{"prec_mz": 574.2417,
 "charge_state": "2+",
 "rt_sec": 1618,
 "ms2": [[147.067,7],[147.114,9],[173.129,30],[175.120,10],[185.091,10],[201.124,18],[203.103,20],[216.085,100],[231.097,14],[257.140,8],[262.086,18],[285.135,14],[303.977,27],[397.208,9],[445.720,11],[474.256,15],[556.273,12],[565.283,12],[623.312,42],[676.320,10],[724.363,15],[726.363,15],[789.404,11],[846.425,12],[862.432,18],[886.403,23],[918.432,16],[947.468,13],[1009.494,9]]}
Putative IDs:
#1 TC[+57.0215]C[+57.0215]TLDYSK [0.90]
Molecular formula: C46H74N12O18S2
Calculated monoisotopic mass: 1146.4685 Da
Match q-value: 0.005
Species: Danio rerio
Order not shown by the fragments: T1-C2, T4-D6, Y7-S8
Fragment ions: 147.114 [y1]; 262.086 [b2]; 397.208 [y3]; 726.363 [y6]; 886.403 [y7]

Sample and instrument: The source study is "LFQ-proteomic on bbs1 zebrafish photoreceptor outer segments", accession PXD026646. Taxonomy: Danio rerio. Recorded for this sample: material: photoreceptor outer segments (retina); genotype: bbs1 knockout; time: adult, 5 months; extract: sucrose gradient enriched outer segments. Proteins were subjected to digestion with trypsin. The instrument was Q Exactive HF, and the fragmentation method was HCD.